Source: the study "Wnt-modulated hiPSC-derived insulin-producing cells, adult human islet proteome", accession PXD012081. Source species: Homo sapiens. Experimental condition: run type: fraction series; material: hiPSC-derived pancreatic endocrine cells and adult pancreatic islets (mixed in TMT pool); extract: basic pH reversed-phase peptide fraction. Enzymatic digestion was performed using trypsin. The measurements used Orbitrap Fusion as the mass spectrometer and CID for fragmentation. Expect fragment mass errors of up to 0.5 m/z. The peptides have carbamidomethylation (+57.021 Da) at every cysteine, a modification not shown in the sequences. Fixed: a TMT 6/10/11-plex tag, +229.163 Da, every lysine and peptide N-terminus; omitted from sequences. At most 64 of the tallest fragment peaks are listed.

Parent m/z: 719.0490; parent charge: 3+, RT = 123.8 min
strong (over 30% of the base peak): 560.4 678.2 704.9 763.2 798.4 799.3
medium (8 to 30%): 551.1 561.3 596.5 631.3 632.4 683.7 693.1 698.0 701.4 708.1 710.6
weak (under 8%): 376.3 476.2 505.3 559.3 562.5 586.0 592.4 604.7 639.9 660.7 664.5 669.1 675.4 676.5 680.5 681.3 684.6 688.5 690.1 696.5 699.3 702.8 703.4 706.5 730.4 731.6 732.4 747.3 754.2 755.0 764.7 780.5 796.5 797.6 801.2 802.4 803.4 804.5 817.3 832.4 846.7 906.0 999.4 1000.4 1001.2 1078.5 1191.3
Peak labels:
y1 +K 376.3
y3 +PS 560.4
y4 +A 631.3
y5 +V 730.4
b6 817.3
b8 +TC 1078.5
b9(2+) +L 596.5
b10(2+) +Y 678.2
b12(2+) +AV 763.2
b13(2+) +A 798.4
y3 iso1 561.3
y4 iso1 632.4
Assignment: LAGDACTCLYAVAPSK, very strong
PTMs: only the fixed ones; Calculated monoisotopic mass: 2154.1219 Da; Intensity explained: 56%; Backbone bonds with an ion: 8 of 15; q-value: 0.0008; Species: Homo sapiens; Precursor neutral mass: 2154.125 Da; Order taken from the database: L1-C6, T7-C8, P14-S15